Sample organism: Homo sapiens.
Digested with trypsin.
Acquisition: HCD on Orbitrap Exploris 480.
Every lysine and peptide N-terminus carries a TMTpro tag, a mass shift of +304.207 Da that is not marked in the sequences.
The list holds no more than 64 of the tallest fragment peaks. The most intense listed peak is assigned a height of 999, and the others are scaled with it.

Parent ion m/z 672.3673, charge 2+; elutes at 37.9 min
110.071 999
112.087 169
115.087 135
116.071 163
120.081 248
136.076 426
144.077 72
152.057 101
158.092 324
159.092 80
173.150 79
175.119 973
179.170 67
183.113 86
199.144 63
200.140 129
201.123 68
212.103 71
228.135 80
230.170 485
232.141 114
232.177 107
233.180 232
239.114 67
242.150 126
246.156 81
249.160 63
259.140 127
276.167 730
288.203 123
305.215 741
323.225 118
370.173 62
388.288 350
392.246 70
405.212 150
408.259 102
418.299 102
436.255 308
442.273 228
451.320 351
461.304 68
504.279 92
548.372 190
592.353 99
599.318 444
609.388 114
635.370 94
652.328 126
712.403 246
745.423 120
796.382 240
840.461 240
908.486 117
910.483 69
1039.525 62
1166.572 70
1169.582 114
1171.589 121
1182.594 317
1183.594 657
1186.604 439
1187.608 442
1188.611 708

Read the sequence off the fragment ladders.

The precursor appears at m/z 672.3673 with charge 2+; its neutral mass is 1342.720 Da.

Beginning at water plus a proton (19.018), read the y ions from the C-terminus:
y1 175.119: +156.101 = R
y2 276.167: +101.048 = T
y3 405.212: +129.045 = E
y4 504.279: +99.067 = V
y6 745.423: +241.144 = a mass that would fit L/I + Q
y7 908.486: +163.063 = Y
Going from the last y ion to the whole peptide (MH+): 435.24 = M with the terminal +304.21

The b series is read from the N-terminus and starts from a proton (1.007):
b1 436.255: +435.248 = M with the terminal +304.21
b2 599.318: +163.063 = Y
b3 712.403: +113.085 = L/I
b4 840.461: +128.058 = Q

matched_peptide = MYLQVETR; calculated_mass = 1342.724 Da. Note that the steps do not separate L from I.

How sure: confident, 99%
Ions assigned:
mz,ion
175.119,y1
276.167,y2
405.212,y3
504.279,y4
745.423,y6
908.486,y7
436.255,b1
599.318,b2
712.403,b3
840.461,b4
158.092,y1-NH3
259.140,y2-NH3
408.259,a1
112.087,imm. R-NH3
136.076,imm. Y
305.215,tag ion